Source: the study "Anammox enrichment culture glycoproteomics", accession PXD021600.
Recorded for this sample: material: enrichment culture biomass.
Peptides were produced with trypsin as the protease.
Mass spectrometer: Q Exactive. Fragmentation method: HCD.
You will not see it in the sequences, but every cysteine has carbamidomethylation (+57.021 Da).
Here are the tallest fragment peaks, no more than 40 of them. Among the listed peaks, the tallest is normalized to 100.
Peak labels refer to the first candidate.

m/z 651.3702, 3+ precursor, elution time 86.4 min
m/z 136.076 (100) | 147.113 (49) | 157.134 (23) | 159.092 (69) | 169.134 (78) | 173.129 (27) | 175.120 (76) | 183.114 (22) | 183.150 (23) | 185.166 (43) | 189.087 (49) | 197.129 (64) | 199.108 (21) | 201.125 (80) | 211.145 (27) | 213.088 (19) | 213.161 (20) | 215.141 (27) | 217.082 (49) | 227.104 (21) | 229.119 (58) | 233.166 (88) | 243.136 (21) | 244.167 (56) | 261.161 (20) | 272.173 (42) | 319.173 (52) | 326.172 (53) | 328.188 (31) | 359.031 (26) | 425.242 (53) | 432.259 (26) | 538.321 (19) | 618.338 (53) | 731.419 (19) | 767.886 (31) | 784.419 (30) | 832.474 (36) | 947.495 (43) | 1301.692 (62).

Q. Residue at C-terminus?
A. R (arginine).

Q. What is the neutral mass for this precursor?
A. The m/z less the proton mass (1.00728), all multiplied by 3, is 1951.089 Da.

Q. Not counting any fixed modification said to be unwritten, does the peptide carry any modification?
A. None.

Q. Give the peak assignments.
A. y1 +R (175.120), y4 +GLS (432.259), y5 +W (618.338), y6 +L (731.419), y7 +T (832.474), y8 +D (947.495), y11 +PEK (1301.692), b2 +IP (211.145), b5 +VEV (538.321), a2 (183.150), int(PVE) (326.172), int(VEV) (328.188), int(PVEV) (425.242), imm W (159.092)

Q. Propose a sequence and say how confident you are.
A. IPVEVIPEKDTLWGLSR
Conf.: 99%
Runners-up: none in contention

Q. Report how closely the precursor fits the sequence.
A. Theoretical m/z 651.3666; mass error +5.6 ppm.

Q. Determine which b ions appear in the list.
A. b2 and b5.